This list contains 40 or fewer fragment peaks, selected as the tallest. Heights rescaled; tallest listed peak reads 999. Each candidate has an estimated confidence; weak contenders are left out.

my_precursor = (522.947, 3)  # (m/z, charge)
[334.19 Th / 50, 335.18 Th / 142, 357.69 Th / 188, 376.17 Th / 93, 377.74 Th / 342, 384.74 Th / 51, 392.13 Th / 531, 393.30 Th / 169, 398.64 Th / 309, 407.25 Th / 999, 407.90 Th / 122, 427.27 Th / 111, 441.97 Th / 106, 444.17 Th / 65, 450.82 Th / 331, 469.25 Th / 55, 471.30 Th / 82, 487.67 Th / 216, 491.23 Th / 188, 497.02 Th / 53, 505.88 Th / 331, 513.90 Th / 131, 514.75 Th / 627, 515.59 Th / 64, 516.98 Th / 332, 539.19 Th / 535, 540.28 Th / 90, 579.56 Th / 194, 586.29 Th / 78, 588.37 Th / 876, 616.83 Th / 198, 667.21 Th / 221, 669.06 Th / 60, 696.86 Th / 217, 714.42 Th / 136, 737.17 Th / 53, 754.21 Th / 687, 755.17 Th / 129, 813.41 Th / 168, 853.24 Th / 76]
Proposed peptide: K[TMT6plex]LDQVSQFGC[Carbamidomethyl]R
Chance of being right: 0.80
Runners-up: [TMT6plex]-KLDQVSQFGC[Carbamidomethyl]R [0.15]
From protein: Protein O-GlcNAcase (Oga, Q9EQQ9)
Residues: 157-167
Taxon: Mus musculus
Explained peaks (best match): 335.18 is y2; 392.13 is y3; 539.19 is y4; 667.21 is y5; 334.19 is y5(2+); 754.21 is y6; 377.74 is y6(2+); 853.24 is y7; 427.27 is y7(2+); 491.23 is y8(2+); 471.30 is b2; 586.29 is b3; 714.42 is b4; 357.69 is b4(2+); 813.41 is b5; 407.25 is b5(2+); 450.82 is b6(2+); 514.75 is b7(2+); 588.37 is b8(2+); 616.83 is b9(2+); 696.86 is b10(2+); 737.17 is y6-NH3; 441.97 is b6-H2O(2+); 505.88 is b7-H2O(2+); 516.98 is precursor-H2O(3+); 393.30 is y3+i; 540.28 is y4+i; 755.17 is y6+i

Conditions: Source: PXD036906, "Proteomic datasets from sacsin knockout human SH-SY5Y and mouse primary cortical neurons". Derived from Mus musculus. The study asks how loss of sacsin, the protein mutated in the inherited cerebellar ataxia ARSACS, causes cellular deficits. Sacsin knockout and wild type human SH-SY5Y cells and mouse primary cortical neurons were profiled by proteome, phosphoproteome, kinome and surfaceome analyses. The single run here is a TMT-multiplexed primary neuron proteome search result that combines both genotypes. Digestion enzyme: trypsin. For these spectra the fragmentation method was CID. Fragment tolerance: 0.5 m/z.